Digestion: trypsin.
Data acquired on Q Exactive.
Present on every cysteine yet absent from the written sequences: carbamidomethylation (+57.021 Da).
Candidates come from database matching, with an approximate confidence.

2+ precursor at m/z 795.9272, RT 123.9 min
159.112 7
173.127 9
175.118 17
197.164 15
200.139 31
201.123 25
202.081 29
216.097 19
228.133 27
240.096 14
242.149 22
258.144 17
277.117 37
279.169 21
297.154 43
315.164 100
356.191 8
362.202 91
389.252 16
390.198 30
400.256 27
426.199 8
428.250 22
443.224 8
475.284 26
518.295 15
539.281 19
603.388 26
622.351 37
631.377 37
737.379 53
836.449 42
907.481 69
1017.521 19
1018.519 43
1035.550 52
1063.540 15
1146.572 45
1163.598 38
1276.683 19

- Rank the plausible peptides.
  ISNLQQAVDFISQK
Reliability: 99%

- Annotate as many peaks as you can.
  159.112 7 unknown
173.127 9 a2
175.118 17 unknown
197.164 15 unknown
200.139 31 int NL-CO
201.123 25 b2
202.081 29 int SN
216.097 19 int SQ
228.133 27 int NL
240.096 14 unknown
242.149 22 int LQ
258.144 17 y2-NH3
277.117 37 unknown
279.169 21 unknown
297.154 43 b3-H2O
315.164 100 b3
356.191 8 int NLQ
362.202 91 y3
389.252 16 unknown
390.198 30 unknown
400.256 27 a4
426.199 8 unknown
428.250 22 b4
443.224 8 int SNLQ
475.284 26 y4
518.295 15 unknown
539.281 19 b5-NH3
603.388 26 unknown
622.351 37 y5
631.377 37 unknown
737.379 53 y6
836.449 42 y7
907.481 69 y8
1017.521 19 y9-H2O
1018.519 43 y9-NH3
1035.550 52 y9
1063.540 15 unknown
1146.572 45 y10-NH3
1163.598 38 y10
1276.683 19 y11